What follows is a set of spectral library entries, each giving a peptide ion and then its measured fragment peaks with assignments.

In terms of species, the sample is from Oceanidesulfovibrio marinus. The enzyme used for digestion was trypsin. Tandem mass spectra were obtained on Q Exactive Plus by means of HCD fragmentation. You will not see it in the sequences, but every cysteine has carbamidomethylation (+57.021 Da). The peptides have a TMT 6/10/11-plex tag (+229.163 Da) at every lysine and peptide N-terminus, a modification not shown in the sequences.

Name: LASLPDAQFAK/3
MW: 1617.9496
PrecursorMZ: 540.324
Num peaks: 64
101.071 13 imm. Q
110.071 3
120.081 43 imm. F
167.055 3
169.052 2
176.159 2
183.076 3
185.092 6 PD-CO internal
191.118 6 FA-CO internal
200.103 10 AQ internal
213.087 71 PD internal
219.112 2 FA internal
220.556 6
230.170 29 intact tag
231.113 5
238.118 2
248.139 2
248.180 4
270.162 5
273.212 2
283.140 9
284.124 22 PDA internal
299.061 2
300.061 3
301.058 10
301.150 9
301.243 3
303.056 5
315.259 3 a1
329.238 3
343.254 8 b1
352.718 10
376.275 61 y1
384.280 4
394.171 8
397.129 2
412.182 16 PDAQ internal
413.746 3
414.291 10 b2
419.032 6
435.268 2
442.322 4
446.309 3
447.312 100 y2
449.265 4
473.329 2 a3
483.312 10 b3-H2O
496.757 3
501.323 46 b3
568.403 3
584.397 2
586.412 13 a4
594.381 69 y3
596.396 18 b4-H2O
609.236 3
613.406 2
614.407 96 b4
705.413 11 y4-NH3
722.440 9 y4
793.481 3 y5
826.487 38 b6
891.484 2 y6-NH3
897.524 13 b7
1025.584 6 b8
Assignment confidence: 0.99

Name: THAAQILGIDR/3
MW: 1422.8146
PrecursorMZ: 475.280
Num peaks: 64
101.071 23 imm. Q
102.055 6
110.071 4 imm. H
112.087 4 imm. R-NH3
115.087 5 AA-CO internal
116.071 3
143.081 3 AA internal
158.092 6 y1-NH3
175.119 52 y1
196.144 3
197.128 4
199.180 4
200.103 8 AQ internal
214.155 4
220.644 29
221.013 5
221.323 4
230.170 10 intact tag
234.642 53 b2²⁺
256.162 8
270.160 59 b3²⁺
273.119 10 y2-NH3
282.155 4
290.145 5 y2
291.681 6
305.679 47 b4²⁺
314.156 8
314.192 26
331.217 8 b1
337.671 3
343.254 7
355.711 27
369.208 4
369.708 100 b5²⁺
376.275 4
398.737 3 y7-H2O²⁺
403.230 5 y3
403.739 7
412.253 9 QILG internal
426.251 11 b6²⁺
440.281 4 a2
443.225 4 y4-NH3
445.216 4
456.338 8
460.251 73 y4
468.276 44 b2
469.602 4 precursor-NH3³⁺
539.315 19 b3
563.306 5
573.335 72 y5
608.316 4
610.351 40 b4
627.302 6
670.435 13
675.403 3
686.420 30 y6
738.410 17 b5
793.438 3
796.454 3
797.453 11 y7-NH3
799.472 3
814.478 13 y7
885.515 6 y8
927.475 3
Assignment confidence: 0.99

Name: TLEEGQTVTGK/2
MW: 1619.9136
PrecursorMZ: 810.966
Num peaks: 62
101.143 3
118.007 3
121.345 4
131.248 3
173.150 8
175.156 9
176.160 13
202.734 18
202.747 17
202.860 13
202.872 11
230.170 100 intact tag
248.181 5
287.191 8
301.667 6
303.223 9 a1
327.077 3
331.218 65 b1
331.789 3
376.276 23 y1
416.307 7 a2
426.291 6 b2-H2O
433.297 52 y2
444.302 36 b2
534.345 84 y3
545.350 10 a3
573.345 65 b3
608.842 3
609.339 9
633.414 25 y4
674.395 10 a4
702.387 59 b4
734.463 39 y5
759.408 16 b5
762.420 4
779.394 5
779.949 7
788.454 6
788.953 54
792.953 4
801.462 4
801.960 85 precursor-H2O²⁺
859.470 5 a6
862.520 9 y6
887.467 30 b6
919.542 51 y7
944.486 4
988.518 26 b7
1043.571 5
1048.585 34 y8
1069.572 12 b8-H2O
1087.582 25 b8
1177.628 28 y9
1188.628 14 b9
1246.670 4
1290.715 22 y10
1391.763 17
1445.774 9
1448.785 6
1462.796 35
1463.802 51
1618.177 4
Assignment confidence: 0.99